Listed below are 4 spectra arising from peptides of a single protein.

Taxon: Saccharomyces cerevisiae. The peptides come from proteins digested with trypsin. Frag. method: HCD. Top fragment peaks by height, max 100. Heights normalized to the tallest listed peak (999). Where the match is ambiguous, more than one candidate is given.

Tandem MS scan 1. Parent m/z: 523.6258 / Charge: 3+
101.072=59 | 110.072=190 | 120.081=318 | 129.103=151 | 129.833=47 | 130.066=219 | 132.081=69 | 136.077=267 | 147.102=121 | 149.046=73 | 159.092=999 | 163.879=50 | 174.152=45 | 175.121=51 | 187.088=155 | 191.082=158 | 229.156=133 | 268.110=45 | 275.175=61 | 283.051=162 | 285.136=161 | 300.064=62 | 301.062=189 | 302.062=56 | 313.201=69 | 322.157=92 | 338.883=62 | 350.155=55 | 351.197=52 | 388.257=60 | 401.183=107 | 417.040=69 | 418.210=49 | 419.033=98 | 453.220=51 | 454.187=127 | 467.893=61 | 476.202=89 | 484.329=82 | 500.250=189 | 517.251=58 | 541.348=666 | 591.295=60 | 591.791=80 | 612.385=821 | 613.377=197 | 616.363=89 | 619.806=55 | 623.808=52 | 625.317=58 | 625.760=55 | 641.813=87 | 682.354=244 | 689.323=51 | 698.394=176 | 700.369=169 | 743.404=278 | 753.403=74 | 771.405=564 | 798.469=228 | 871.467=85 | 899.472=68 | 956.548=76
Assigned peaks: 229.156 y2+ +PL | 484.329 y4+ +VR | 541.348 y5+ +G | 612.385 y6+ +A | 798.469 y7+ +W | 956.548 y9+ +SA | 401.183 b3+ +RED | 500.250 b4+ +V | 700.369 b6+ +LS | 771.405 b7+ +A | 682.354 b6-H2O+ | 753.403 b7-H2O+ | 313.201 int GVR | 159.092 imm(W)
Likeliest peptide: REDVLSAWAGVRPL
Reliability: confident

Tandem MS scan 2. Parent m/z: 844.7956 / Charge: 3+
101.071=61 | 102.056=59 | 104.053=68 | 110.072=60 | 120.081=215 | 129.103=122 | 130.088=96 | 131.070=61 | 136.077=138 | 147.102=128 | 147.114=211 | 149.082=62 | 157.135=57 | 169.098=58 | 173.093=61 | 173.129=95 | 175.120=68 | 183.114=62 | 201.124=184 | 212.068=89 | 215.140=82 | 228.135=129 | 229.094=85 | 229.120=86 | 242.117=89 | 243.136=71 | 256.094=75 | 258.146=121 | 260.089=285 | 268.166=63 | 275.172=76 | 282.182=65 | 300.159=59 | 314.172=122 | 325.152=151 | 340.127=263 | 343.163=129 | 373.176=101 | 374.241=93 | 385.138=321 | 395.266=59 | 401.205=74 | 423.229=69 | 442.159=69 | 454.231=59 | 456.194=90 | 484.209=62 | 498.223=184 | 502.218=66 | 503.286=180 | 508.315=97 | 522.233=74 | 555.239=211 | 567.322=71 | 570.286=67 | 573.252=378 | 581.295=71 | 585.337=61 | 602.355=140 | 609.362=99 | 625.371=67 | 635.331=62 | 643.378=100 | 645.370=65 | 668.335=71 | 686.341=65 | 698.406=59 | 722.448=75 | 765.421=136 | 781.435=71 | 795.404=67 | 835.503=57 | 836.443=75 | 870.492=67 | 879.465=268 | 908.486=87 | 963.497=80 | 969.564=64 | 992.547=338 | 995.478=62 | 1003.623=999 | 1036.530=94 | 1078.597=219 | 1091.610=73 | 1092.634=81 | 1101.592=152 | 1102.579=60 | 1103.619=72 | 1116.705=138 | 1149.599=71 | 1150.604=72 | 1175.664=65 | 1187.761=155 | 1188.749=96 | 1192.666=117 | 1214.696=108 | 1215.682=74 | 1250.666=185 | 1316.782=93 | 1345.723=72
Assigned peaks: 147.114 y1+ +K | 275.172 y2+ +Q | 374.241 y3+ +V | 503.286 y4+ +E | 602.355 y5+ +V | 765.421 y6+ +Y | 879.465 y7+ +N | 992.547 y8+ +L | 1091.610 y9+ +V | 1192.666 y10+ +T | 229.120 b2+ +LN(+0.98) | 300.159 b3+ +A | 401.205 b4+ +T | 585.337 b6+ +LA | 698.406 b7+ +I | 870.492 b9+ +TA | 969.564 b10+ +V | 129.103 y1-H2O+ | 130.088 y1-NH3+ | 258.146 y2-NH3+ | 243.136 y4-H2O++ | 567.322 b6-H2O+ | 201.124 a2+ | 325.152 int VEN-H2O | 343.163 int VEN | 101.071 imm(Q) | 102.056 imm(E) | 136.077 imm(Y)
Likeliest peptide: LN(+0.98)ATLAITAVENGATVLNYVEVQK
Reliability: fairly confident

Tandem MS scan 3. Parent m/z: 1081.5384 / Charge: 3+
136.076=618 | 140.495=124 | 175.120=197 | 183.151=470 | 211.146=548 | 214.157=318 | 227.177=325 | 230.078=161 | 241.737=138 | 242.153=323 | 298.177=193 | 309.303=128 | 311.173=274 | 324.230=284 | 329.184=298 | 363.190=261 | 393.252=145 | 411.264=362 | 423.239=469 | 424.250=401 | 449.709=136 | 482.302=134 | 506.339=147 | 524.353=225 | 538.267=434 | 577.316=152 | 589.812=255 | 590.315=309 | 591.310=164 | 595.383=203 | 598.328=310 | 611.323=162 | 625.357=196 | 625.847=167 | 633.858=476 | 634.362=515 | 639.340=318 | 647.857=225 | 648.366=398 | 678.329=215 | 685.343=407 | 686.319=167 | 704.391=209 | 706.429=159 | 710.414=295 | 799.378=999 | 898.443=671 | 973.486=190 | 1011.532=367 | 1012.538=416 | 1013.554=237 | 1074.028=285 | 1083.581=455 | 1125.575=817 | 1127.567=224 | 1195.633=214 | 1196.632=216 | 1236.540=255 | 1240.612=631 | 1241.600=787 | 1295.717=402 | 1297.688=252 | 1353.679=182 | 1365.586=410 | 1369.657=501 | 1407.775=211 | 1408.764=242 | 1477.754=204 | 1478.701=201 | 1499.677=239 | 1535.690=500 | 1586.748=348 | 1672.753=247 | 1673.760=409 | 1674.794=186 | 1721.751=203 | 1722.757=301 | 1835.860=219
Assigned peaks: 175.120 y1+ +R | 423.239 y3+ +TF | 538.267 y4+ +D | 685.343 y5+ +F | 799.378 y6+ +N | 898.443 y7+ +V | 1011.532 y8+ +L | 1125.575 y9+ +N | 1240.612 y10+ +N(+0.98) | 1369.657 y11+ +E | 1672.753 y14+ +SSE | 211.146 b2+ +LP | 324.230 b3+ +L | 411.264 b4+ +S | 524.353 b5+ +L | 595.383 b6+ +A | 710.414 b7+ +D | 1195.633 b11+ | 598.328 b11++ | 647.857 b12++ +V | 1407.775 b13+ +I | 704.391 b13++ | 393.252 b4-H2O+ | 506.339 b5-H2O+ | 589.812 b11-NH3++ | 639.340 b12-NH3++ | 183.151 a2+ | 230.078 int N(+0.98)N | 298.177 int PLS | 482.302 int PLSLA | 136.076 imm(Y) | 590.315 b11-NH3++ isotope | 1012.538 y8+ isotope | 1196.632 b11+ isotope | 1673.760 y14+ isotope
Likeliest peptide: LPLSLADKENNVIYSSEEN(+0.98)NLVNFDTFR
Reliability: fairly confident
Other contenders: LPLSLADKENNVIYSSEENN(+0.98)LVNFDTFR (doubtful)
Too few site-determining ions to place the modification firmly.

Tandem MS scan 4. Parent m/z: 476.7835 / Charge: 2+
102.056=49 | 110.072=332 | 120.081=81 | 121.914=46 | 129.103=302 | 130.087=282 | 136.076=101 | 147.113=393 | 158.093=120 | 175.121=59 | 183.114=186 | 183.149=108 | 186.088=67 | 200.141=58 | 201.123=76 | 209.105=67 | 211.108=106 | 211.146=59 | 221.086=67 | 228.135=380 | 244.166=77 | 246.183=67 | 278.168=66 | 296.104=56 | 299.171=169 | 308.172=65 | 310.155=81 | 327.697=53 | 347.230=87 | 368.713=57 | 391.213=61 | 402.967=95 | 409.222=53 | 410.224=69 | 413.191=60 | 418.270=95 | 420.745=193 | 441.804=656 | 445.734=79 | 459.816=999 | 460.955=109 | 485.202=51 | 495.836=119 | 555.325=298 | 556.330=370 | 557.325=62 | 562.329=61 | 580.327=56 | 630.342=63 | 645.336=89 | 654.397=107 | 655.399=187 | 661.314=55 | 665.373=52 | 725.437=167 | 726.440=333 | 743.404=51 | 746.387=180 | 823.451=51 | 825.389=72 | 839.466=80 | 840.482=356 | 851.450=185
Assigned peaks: 147.113 y1+ +K | 246.183 y2+ +V | 347.230 y3+ +T | 418.270 y4+ +A | 555.325 y5+ +H | 278.168 y5++ | 654.397 y6+ +V | 327.697 y6++ | 725.437 y7+ +A | 839.466 y8+ +N | 228.135 b2+ +LN | 299.171 b3+ +A | 129.103 y1-H2O+ | 130.087 y1-NH3+ | 201.123 y4-NH3++ | 211.108 b2-NH3+ | 200.141 a2+ | 308.172 int AVH | 310.155 int HAT | 409.222 int VHAT | 110.072 imm(H)
Likeliest peptide: LNAVHATVK
Reliability: confident

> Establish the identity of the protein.
Glycerol-3-phosphate dehydrogenase, mitochondrial (GUT2, P32191).

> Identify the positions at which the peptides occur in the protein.
LNATLAITAVENGATVLNYVEVQK (226-249), REDVLSAWAGVRPL (408-421), LPLSLADKENNVIYSSEENNLVNFDTFR (546-573), LNAVHATVK (612-620).

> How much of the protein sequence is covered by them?
Residue count: 75 covered of 649 total (12%).